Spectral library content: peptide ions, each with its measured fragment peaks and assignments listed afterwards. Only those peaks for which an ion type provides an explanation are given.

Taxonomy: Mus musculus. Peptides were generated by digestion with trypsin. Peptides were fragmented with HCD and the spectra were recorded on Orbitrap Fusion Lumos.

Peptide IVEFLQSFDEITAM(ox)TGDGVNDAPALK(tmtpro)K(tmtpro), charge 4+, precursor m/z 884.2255
120.081	274	imm. F
185.165	381	a2
213.160	260	b2
229.118	184	internal VE
277.119	98	internal EF
305.215	183	tag ion
342.202	202	b3
376.188	103	internal VEF
442.316	156	y2^2+
451.320	395	y1
489.271	210	b4
498.857	148	y3^2+
582.902	999	y5^2+
618.419	480	y6^2+
675.935	136	y7^2+
730.409	112	b6
732.955	400	y8^2+
811.001	189	y10^2+
897.024	188	y12^2+
1164.800	166	y5
Conf.: secure

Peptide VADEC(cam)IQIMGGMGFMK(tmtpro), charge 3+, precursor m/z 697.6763
104.053	211	imm. M
120.081	412	imm. F
189.069	48	internal MG
242.150	54	internal IQ
246.091	114	internal MGG
286.140	52	b3
305.214	91	tag ion
402.181	53	internal C(cam)IQ
405.108	60	internal DEC(cam)
451.320	999	y1
575.213	51	b5
582.361	720	y2
688.299	58	b6
729.429	150	y3
786.451	280	y4
816.356	144	b7
929.442	139	b8
1031.539	67	y7
1174.531	67	b11
Conf.: secure

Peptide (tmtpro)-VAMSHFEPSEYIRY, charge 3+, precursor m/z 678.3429
110.071	999	imm. H
120.081	146	imm. F
136.076	131	imm. Y
305.214	94	tag ion
321.156	52	y2-NH3
376.289	59	a1
404.283	198	b1
406.724	202	b5-H2O^2+
415.730	370	b5^2+
475.320	224	b2
489.265	80	b6^2+
553.786	114	b7^2+
606.361	325	b3
614.331	84	y4
665.395	75	a4
675.382	296	b4-H2O
693.393	882	b4
830.406	72	y6
910.433	57	y7-NH3
927.459	899	y7
1038.489	67	y8-H2O
1056.502	278	y8
1203.570	262	y9
1204.571	270	y9 13C
Conf.: secure